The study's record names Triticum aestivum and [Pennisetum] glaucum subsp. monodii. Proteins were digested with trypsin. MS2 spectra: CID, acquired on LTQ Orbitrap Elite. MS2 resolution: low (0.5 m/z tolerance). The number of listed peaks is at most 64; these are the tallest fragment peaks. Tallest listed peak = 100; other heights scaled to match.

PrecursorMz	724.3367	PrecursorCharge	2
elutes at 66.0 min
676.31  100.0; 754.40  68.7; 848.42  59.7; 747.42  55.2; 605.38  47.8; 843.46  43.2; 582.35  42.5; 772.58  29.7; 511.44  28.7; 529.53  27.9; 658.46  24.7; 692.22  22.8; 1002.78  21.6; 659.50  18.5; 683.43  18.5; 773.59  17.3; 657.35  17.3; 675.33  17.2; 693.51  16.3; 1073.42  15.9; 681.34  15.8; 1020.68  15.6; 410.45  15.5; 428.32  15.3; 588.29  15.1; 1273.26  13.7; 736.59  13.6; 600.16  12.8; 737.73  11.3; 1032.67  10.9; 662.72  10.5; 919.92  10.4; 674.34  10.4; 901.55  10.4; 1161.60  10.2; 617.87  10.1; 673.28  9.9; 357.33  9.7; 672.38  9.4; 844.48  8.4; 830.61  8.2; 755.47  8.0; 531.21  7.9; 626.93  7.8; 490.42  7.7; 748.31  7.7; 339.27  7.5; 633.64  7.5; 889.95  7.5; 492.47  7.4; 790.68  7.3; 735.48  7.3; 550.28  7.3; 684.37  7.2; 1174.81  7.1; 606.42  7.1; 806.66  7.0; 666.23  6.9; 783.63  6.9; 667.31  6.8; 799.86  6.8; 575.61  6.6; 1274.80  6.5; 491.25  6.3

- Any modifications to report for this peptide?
  Yes, the peptide bears acetylation on the N-terminus.

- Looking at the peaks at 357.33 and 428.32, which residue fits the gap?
  The residue mass of alanine (A) is 71.04, which matches the gap of 70.99.

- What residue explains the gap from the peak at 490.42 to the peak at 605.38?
  The peaks are 114.96 apart, matching aspartate (D) with residue mass 115.03.

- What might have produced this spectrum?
  (+42.01)-AAATATATAADDEAR [near certain, 99%]

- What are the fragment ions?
  - 490.42: y4
- 605.38: y5 +D
- 676.31: y6 +A
- 747.42: y7 +A
- 848.42: y8 +T
- 1020.68: y10 +TA
- 357.33: b4
- 428.32: b5 +A
- 529.53: b6 +T
- 772.58: b9 +ATA
- 843.46: b10 +A
- 1073.42: b12 +DD
- 658.46: y6-H2O
- 901.55: y9-H2O
- 339.27: b4-H2O
- 410.45: b5-H2O
- 582.35: b7-H2O
- 683.43: b8-H2O
- 754.40: b9-H2O
- 606.42: y5 13C
- 684.37: b8-H2O 13C
- 748.31: y7 13C
- 755.47: b9-H2O 13C
- 773.59: b9 13C
- 844.48: b10 13C

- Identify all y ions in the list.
  y4, y5, y6, y7, y8 and y10.

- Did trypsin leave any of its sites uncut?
  Missed sites: 0.

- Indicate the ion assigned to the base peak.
  The ion observed at m/z 676.31 is y6. It represents the last 6 residues (ADDEAR), charge 1+.